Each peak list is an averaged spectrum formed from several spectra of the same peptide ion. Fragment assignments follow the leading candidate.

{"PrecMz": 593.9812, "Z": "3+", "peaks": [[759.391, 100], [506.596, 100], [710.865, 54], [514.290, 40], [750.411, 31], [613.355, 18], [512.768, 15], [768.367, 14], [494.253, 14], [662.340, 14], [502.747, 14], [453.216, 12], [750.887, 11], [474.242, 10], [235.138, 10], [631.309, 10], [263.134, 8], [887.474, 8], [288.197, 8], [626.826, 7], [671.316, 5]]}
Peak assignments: 288.197 is y2 +LR, 514.290 is y4 +PE, 613.355 is y5 +V, 750.411 is y6 +H, 887.474 is y7 +H, 512.768 is y8^2+ +H, 626.826 is y10^2+ +LD, 662.340 is y11^2+ +A, 710.865 is y12^2+ +P, 474.242 is y12^3+, 759.391 is y13^2+ +P, 506.596 is y13^3+, 263.134 is b2 +YV, 750.887 is y13-NH3^2+, 235.138 is a2, 494.253 is internal-PPALD, 631.309 is internal-PPALDH, 671.316 is internal-PALDHH
Putative peptide: YVPPALDHHHVPELR
Confidence: very high, 99%
Formula: C82H122N24O21 | Calculated monoisotopic mass: 1778.9216 Da | Explained intensity: 92%

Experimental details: Sample species: Zea mays. Tandem mass spectra were obtained by CID.